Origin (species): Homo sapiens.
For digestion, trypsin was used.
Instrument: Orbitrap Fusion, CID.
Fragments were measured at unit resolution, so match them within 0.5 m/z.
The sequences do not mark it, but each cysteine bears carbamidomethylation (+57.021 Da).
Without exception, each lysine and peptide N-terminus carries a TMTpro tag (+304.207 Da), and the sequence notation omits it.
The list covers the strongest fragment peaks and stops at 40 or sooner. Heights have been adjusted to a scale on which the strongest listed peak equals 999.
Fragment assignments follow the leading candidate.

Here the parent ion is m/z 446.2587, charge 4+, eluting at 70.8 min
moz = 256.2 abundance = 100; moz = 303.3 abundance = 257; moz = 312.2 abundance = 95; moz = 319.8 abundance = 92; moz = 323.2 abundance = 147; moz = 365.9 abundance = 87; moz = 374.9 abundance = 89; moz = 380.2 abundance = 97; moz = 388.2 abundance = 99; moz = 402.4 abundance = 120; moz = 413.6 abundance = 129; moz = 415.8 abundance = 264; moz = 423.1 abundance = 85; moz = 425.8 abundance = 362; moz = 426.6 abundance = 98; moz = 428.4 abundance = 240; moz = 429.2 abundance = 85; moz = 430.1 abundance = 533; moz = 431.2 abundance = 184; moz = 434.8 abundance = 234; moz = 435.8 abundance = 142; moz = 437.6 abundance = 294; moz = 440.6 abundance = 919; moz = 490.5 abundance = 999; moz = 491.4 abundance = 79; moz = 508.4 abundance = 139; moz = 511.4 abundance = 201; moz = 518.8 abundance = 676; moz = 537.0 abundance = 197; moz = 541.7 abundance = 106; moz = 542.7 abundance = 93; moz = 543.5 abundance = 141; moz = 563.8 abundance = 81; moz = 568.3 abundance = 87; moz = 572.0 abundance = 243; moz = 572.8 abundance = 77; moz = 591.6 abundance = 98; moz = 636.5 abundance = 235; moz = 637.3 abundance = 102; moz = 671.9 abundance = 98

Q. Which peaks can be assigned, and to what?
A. y2 +HR (312.2) | y4 +AQ (511.4) | y4^2+ (256.2) | y6^2+ +YE (402.4) | b2^2+ +LK (425.8) | b3^2+ +E (490.5) | b4^2+ +Y (572.0) | b5^2+ +E (636.5) | b6^2+ +A (671.9)

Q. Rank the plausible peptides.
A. LKEYEAQHR, 0.99

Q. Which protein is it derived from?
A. SAM and SH3 domain-containing protein 1 (SASH1, O94885), residues 210 to 218.

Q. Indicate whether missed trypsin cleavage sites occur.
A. No cut occurred after K2, so the count is 1.

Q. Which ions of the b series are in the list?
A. b2, b3, b4, b5 and b6.

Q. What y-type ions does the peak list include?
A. y2, y4 and y6.